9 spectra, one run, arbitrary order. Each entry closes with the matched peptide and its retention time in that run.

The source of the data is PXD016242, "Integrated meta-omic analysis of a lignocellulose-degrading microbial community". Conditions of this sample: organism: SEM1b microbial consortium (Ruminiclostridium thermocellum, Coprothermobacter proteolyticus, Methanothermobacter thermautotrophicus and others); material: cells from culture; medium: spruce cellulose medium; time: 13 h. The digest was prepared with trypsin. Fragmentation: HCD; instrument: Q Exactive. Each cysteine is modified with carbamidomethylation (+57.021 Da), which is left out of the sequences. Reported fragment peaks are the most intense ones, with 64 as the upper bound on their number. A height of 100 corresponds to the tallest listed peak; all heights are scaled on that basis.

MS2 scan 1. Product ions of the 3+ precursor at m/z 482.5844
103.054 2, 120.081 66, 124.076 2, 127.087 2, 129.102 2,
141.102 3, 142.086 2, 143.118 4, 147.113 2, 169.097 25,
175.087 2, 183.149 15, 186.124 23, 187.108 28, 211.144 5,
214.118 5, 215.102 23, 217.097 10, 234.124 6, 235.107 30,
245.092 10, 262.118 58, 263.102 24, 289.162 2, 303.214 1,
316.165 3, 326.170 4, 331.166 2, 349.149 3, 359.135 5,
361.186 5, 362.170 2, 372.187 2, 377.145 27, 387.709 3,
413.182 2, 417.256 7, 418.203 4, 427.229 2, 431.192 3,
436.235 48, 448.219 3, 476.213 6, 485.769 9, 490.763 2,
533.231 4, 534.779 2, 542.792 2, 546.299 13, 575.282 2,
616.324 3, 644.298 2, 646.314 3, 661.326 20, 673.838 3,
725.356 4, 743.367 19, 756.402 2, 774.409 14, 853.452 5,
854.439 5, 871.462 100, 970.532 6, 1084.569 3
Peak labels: 147.113: y1 +K | 303.214: y2 +R | 417.256: y3 +N | 546.299: y4 +E | 661.326: y5 +D | 331.166: y5++ | 774.409: y6 +L | 387.709: y6++ | 871.462: y7 +P | 436.235: y7++ | 970.532: y8 +V | 485.769: y8++ | 1084.569: y9 +N | 542.792: y9++ | 616.324: y10++ +F | 673.838: y11++ +D | 215.102: b2 +VD | 362.170: b3 +F | 476.213: b4 +N | 575.282: b5 +V | 129.102: y1-H2O | 644.298: y5-NH3 | 756.402: y6-H2O | 853.452: y7-H2O | 854.439: y7-NH3 | 427.229: y7-H2O++ | 187.108: a2 | 448.219: a4 | 183.149: PL-CO internal | 186.124: NV-CO internal | 211.144: PL internal | 214.118: NV internal | 234.124: FN-CO internal | 235.107: DF-CO internal | 262.118: FN internal | 263.102: DF internal | 326.170: PLD internal | 361.186: FNV internal | 377.145: DFN internal | 725.356: PLDENR internal | 120.081: Imm-F
Ranked matches:
1) VDFNVPLDENRK: 0.99
Retention time: 19.2 min

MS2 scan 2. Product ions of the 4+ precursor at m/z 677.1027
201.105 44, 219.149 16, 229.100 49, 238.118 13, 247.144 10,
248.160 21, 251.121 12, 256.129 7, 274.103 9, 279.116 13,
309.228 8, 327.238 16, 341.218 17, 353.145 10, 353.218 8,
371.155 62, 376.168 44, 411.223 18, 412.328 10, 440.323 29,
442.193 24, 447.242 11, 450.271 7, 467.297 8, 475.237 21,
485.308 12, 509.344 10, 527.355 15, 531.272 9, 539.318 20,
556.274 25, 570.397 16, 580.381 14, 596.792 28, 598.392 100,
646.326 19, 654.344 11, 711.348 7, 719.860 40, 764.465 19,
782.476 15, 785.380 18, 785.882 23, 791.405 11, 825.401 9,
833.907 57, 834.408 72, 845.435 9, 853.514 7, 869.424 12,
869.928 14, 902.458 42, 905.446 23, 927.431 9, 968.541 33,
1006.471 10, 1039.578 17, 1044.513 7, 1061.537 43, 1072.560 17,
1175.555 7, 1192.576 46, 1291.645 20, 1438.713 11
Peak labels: 248.160: y2 +TK | 411.223: y3 +Y | 539.318: y4 +K | 654.344: y5 +D | 791.405: y6 +H | 905.446: y7 +N | 1061.537: y9 +GV | 531.272: y9++ | 1192.576: y10 +M | 596.792: y10++ | 1291.645: y11 +V | 646.326: y11++ | 1438.713: y12 +F | 719.860: y12++ | 785.380: y13++ +M | 833.907: y14++ +P | 556.274: y14+++ | 869.424: y15++ +A | 327.238: b3 +KVV | 440.323: b4 +I | 527.355: b5 +S | 598.392: b6 +A | 782.476: b8 +PS | 853.514: b9 +A | 968.541: b10 +D | 1039.578: b11 +A | 1044.513: y9-NH3 | 1175.555: y10-NH3 | 711.348: y12-NH3++ | 825.401: y14-NH3++ | 309.228: b3-H2O | 509.344: b5-H2O | 580.381: b6-H2O | 764.465: b8-H2O | 412.328: a4 | 570.397: a6 | 902.458: prec+++ | 201.105: PM-CO internal | 219.149: FV-CO internal | 229.100: PM internal | 238.118: SAP-H2O internal | 247.144: FV internal | 251.121: MF-CO internal | 256.129: SAP internal | 274.103: SAD internal | 279.116: MF internal | 371.155: PSAD internal | 376.168: PMF internal | 442.193: PSADA internal | 475.237: PMFV internal | 785.882: y13++ iso1 | 834.408: y14++ iso1 | 869.928: y15++ iso1
Ranked matches:
1) KVVISAPSADAPMFVMGVNHDKYTK: 0.99
Retention time: 22.8 min

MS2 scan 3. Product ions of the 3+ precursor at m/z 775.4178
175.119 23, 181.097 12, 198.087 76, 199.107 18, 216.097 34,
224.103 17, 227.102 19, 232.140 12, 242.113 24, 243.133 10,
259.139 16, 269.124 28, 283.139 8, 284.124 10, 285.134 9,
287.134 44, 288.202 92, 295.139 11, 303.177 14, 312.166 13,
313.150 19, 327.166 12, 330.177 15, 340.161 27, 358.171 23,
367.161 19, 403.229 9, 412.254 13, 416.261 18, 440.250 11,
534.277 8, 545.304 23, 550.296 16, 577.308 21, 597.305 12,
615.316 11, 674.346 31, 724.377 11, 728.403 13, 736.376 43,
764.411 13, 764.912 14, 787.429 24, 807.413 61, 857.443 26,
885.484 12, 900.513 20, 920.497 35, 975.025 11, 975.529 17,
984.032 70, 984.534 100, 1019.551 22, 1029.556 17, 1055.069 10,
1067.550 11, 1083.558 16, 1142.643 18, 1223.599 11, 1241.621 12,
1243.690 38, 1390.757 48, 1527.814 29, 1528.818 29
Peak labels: 175.119: y1 +R | 232.140: y2 +G | 303.177: y3 +A | 416.261: y4 +L | 545.304: y5 +E | 674.346: y6 +E | 787.429: y7 +L | 900.513: y8 +L | 1029.556: y9 +E | 1142.643: y10 +L | 1243.690: y11 +T | 1390.757: y12 +F | 1527.814: y13 +H | 764.411: y13++ | 984.032: y18++ | 1019.551: y19++ +A | 1055.069: y20++ +A | 216.097: b3 +GSA | 287.134: b4 +A | 358.171: b5 +A | 975.025: y18-H2O++ | 198.087: b3-H2O | 269.124: b4-H2O | 340.161: b5-H2O | 259.139: a4 | 330.177: a5 | 181.097: PT-H2O internal | 199.107: PT internal | 243.133: LE internal | 285.134: HF internal | 327.166: PTAG internal | 440.250: PTAGL internal | 577.308: PTAGLH internal | 764.912: y13++ iso1 | 975.529: y18-H2O++ iso1 | 984.534: y18++ iso1 | 1528.818: y13 iso1
Ranked matches:
1) GSAAAPTAGLHFTLELLEELAGR: 0.90
Likely also present: MPTVSVIEPEGTYLAWFDIR, 3+, precursor 775.39. Ions: 288.202: y2 | 403.229: y3 | 550.296: y4 | 615.316: b6 | 728.403: b7 | 736.376: y5 | 807.413: y6 | 857.443: b8 | 920.497: y7 | 1083.558: y8 | 1241.621: y10
Retention time: 62.3 min

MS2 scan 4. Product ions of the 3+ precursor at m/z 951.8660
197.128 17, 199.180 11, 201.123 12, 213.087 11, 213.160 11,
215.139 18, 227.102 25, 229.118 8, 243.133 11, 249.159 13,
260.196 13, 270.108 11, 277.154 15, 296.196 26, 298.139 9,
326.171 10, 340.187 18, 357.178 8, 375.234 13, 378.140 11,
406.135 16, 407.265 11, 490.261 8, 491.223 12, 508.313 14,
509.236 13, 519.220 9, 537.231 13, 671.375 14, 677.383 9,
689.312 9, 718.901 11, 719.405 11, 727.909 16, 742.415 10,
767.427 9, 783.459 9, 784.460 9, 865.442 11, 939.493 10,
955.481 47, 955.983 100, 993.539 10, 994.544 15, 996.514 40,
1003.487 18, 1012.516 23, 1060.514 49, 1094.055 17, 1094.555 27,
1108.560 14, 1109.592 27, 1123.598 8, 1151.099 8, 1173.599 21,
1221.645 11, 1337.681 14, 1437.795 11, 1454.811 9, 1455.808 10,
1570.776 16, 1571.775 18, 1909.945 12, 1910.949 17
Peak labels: 260.196: y2 +LK | 407.265: y3 +F | 508.313: y4 +T | 671.375: y5 +Y | 742.415: y6 +A | 1003.487: y9 +GGM(ox) | 1060.514: y10 +G | 1173.599: y11 +I | 215.139: b2 +IT | 783.459: b7 | 677.383: b12++ | 1454.811: b13 +T | 727.909: b13++ | 939.493: y9-CH4SO | 996.514: y10-CH4SO | 1109.592: y11-CH4SO | 197.128: b2-H2O | 296.196: b3-H2O | 994.544: b9-NH3 | 1437.795: b13-NH3 | 718.901: b13-H2O++ | 357.178: IEN internal | 719.405: b13-H2O++ iso1 | 1455.808: b13 iso1
Ranked matches:
1) ITVIENLLDKVDTLIIGGGM(ox)AYTFLK: 0.99
Retention time: 74.6 min

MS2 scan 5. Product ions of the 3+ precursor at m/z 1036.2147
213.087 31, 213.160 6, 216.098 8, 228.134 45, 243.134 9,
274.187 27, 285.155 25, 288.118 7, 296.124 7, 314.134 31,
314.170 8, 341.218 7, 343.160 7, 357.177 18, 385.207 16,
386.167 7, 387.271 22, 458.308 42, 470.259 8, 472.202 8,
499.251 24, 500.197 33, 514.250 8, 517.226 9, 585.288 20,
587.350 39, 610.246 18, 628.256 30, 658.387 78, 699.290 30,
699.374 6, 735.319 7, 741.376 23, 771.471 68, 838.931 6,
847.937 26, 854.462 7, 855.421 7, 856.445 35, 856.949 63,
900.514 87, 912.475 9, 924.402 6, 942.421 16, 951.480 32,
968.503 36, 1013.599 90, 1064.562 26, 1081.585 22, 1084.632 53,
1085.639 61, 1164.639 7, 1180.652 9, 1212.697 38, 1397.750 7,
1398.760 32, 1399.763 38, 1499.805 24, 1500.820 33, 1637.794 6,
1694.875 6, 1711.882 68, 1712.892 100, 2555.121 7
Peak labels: 274.187: y2 +VR | 387.271: y3 +L | 458.308: y4 +A | 587.350: y5 +E | 658.387: y6 +A | 771.471: y7 +I | 900.514: y8 +E | 1013.599: y9 +L | 1084.632: y10 +A | 1212.697: y11 +Q | 1398.760: y13 +GE | 1499.805: y14 +T | 1711.882: y16 +PD | 856.445: y16++ | 228.134: b2 +NL | 285.155: b3 +G | 499.251: b5 +VD | 741.376: b7 +IE | 855.421: b8 +N | 968.503: b9 +L | 1081.585: b10 +I | 1180.652: b11 +V | 847.937: y16-NH3++ | 951.480: b9-NH3 | 1064.562: b10-NH3 | 213.087: PD internal | 213.160: IV internal | 216.098: SQ internal | 243.134: IE internal | 288.118: TGE internal | 296.124: PDT-H2O internal | 314.134: PDT internal | 314.170: ALE internal | 341.218: NLI internal | 357.177: IEN internal | 385.207: LGVD internal | 386.167: GEQA internal | 470.259: IENL internal | 472.202: DIEN internal | 500.197: PDTGE internal | 628.256: PDTGEQ internal | 856.949: y16++ iso1 | 1085.639: y10 iso1 | 1399.763: y13 iso1 | 1500.820: y14 iso1 | 1712.892: y16 iso1
Ranked matches:
1) NLGVDIENLIVSQPDTGEQALEIAEALVR: 0.99
Retention time: 76.0 min

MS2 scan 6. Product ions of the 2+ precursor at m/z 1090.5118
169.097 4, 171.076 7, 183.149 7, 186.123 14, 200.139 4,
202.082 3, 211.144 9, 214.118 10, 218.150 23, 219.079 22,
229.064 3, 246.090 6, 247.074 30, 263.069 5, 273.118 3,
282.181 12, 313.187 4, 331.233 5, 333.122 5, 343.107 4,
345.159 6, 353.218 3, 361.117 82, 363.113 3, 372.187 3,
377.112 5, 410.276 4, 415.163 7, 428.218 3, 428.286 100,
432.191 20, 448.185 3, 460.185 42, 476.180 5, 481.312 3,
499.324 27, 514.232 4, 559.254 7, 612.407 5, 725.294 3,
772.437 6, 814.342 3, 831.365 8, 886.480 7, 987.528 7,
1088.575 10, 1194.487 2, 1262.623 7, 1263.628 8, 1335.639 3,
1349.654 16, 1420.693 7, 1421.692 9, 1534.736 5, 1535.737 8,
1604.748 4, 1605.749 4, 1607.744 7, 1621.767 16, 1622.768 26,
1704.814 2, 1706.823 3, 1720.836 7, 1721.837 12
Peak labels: 218.150: y2 +AK | 331.233: y3 +I | 428.286: y4 +P | 499.324: y5 +A | 612.407: y6 +L | 772.437: y7 +C | 886.480: y8 +N | 987.528: y9 +T | 1088.575: y10 +T | 1335.639: y12 +SC | 1607.744: y15 +SNA | 1706.823: y16 +V | 247.074: b2 +DM | 361.117: b3 +N | 200.139: y2-H2O | 410.276: y4-H2O | 229.064: b2-H2O | 343.107: b3-H2O | 219.079: a2 | 333.122: a3 | 169.097: AP internal | 183.149: PI-CO internal | 202.082: SN internal | 211.144: PI internal | 246.090: MN internal | 273.118: SNA internal | 282.181: LAP internal | 345.159: CLA internal | 353.218: APIA internal | 372.187: VSNA internal
Ranked matches:
1) DMNIVSNASCTTNCLAPIAK: 0.99
Retention time: 31.6 min

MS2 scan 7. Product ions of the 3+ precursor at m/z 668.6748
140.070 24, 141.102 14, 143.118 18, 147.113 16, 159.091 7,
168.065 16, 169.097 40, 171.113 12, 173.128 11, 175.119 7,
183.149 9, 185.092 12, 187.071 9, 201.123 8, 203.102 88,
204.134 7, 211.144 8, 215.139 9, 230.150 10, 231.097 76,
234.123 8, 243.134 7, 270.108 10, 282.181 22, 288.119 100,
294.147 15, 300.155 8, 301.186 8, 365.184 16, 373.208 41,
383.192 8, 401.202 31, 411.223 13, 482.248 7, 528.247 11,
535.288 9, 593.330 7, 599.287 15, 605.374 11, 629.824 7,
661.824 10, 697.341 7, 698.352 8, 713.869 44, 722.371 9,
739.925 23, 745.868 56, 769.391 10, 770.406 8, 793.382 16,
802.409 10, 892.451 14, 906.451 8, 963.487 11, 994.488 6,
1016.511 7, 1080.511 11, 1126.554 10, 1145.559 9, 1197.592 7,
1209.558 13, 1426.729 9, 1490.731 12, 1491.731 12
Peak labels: 147.113: y1 +K | 294.147: y2 +M(ox) | 365.184: y3 +A | 528.247: y4 +Y | 599.287: y5 +A | 698.352: y6 +V | 769.391: y7 +A | 906.451: y8 +H | 1080.511: y10 +SS | 1209.558: y11 +E | 661.824: y12++ +I | 697.341: y13++ +A | 1490.731: y14 +P | 745.868: y14++ | 802.409: y15++ +I | 231.097: b2 +TE | 288.119: b3 +G | 401.202: b4 +I | 230.150: y2-CH4SO | 301.186: y3-CH4SO | 535.288: y5-CH4SO | 1016.511: y10-CH4SO | 1145.559: y11-CH4SO | 629.824: y12-CH4SO++ | 1426.729: y14-CH4SO | 713.869: y14-CH4SO++ | 770.406: y15-CH4SO++ | 270.108: b3-H2O | 383.192: b4-H2O | 593.330: b6-H2O | 203.102: a2 | 373.208: a4 | 141.102: PA-CO internal | 143.118: GI-CO internal | 169.097: PA internal | 171.113: GI internal | 183.149: IP-CO internal | 187.071: EG internal | 211.144: IP internal | 215.139: IE-CO internal | 243.134: IE internal | 282.181: IPA internal | 300.155: EGI internal | 411.223: PAIE internal | 1491.731: y14 iso1
Ranked matches:
1) TEGIIPAIESSHAVAYAM(ox)K: 0.99
Retention time: 24.6 min

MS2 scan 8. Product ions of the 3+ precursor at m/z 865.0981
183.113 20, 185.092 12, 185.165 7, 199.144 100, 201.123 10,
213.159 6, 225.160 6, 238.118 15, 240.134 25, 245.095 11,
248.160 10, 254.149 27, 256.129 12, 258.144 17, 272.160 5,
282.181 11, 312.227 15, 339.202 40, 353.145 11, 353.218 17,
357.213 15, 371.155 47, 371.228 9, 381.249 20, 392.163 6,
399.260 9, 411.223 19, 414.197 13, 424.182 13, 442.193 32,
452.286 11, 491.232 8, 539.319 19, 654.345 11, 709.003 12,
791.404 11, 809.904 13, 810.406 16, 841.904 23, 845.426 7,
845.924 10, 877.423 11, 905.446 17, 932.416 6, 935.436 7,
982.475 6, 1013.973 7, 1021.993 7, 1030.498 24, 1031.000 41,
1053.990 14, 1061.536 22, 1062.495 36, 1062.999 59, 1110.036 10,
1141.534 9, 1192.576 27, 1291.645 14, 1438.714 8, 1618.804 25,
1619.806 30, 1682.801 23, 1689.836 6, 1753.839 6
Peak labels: 248.160: y2 +TK | 411.223: y3 +Y | 539.319: y4 +K | 654.345: y5 +D | 791.404: y6 +H | 905.446: y7 +N | 1061.536: y9 +GV | 1192.576: y10 +M | 1291.645: y11 +V | 1438.714: y12 +F | 1682.801: y14 +PM(ox) | 841.904: y14++ | 1753.839: y15 +A | 877.423: y15++ | 1013.973: y18++ +SAD | 1062.495: y19++ +P | 1141.534: y21++ +SA | 199.144: b2 +VV | 312.227: b3 +I | 399.260: b4 +S | 1618.804: y14-CH4SO | 809.904: y14-CH4SO++ | 1689.836: y15-CH4SO | 845.426: y15-CH4SO++ | 1030.498: y19-CH4SO++ | 1053.990: y19-NH3++ | 381.249: b4-H2O | 452.286: b5-H2O | 238.118: SAP-H2O internal | 254.149: ISA-H2O internal | 256.129: SAP internal | 272.160: ISA internal | 371.155: PSAD internal | 371.228: VISA internal | 392.163: PM(ox)F internal | 442.193: PSADA internal | 491.232: PM(ox)FV internal | 810.406: y14-CH4SO++ iso1 | 845.924: y15-CH4SO++ iso1 | 1031.000: y19-CH4SO++ iso1 | 1062.999: y19++ iso1 | 1619.806: y14-CH4SO iso1
Ranked matches:
1) VVISAPSADAPM(ox)FVMGVNHDKYTK: 0.99
Retention time: 24.1 min

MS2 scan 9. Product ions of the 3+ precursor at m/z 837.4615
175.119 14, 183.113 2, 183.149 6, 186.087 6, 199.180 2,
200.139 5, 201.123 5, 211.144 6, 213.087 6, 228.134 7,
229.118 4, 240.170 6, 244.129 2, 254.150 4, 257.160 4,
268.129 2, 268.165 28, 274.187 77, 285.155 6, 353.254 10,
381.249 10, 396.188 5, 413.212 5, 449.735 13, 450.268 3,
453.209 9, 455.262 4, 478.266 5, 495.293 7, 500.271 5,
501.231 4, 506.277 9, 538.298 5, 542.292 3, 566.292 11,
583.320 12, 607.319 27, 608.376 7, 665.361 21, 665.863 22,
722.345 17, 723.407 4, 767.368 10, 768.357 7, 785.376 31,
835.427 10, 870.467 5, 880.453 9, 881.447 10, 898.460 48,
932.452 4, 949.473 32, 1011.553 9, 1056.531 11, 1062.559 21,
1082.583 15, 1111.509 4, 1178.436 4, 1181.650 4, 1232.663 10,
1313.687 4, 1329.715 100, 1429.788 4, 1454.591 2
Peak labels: 175.119: y1 +R | 274.187: y2 +V | 607.319: y5 +FAD | 722.345: y6 +D | 835.427: y7 +L | 949.473: y8 +N | 1062.559: y9 +I | 1232.663: y11 +GL | 1329.715: y12 +P | 665.361: y12++ | 186.087: b2 +QG | 285.155: b3 +V | 413.212: b4 +Q | 583.320: b6 +GI | 785.376: b8 +SD | 898.460: b9 +L | 1011.553: b10 +I | 1082.583: b11 +A | 1181.650: b12 +V | 932.452: y8-NH3 | 268.129: b3-NH3 | 396.188: b4-NH3 | 453.209: b5-NH3 | 566.292: b6-NH3 | 767.368: b8-H2O | 768.357: b8-NH3 | 880.453: b9-H2O | 257.160: a3 | 870.467: a9 | 183.113: IS-H2O internal | 200.139: VQ-CO internal | 201.123: IS internal | 228.134: VQ internal | 229.118: DL internal | 254.150: VPG internal | 268.165: AVP internal | 381.249: IAVP internal | 495.293: PGLIN internal | 608.376: PGLINL internal | 665.863: y12++ iso1
Ranked matches:
1) QGVQGISDLIAVPGLINLDFADVR: 0.99
Retention time: 69.4 min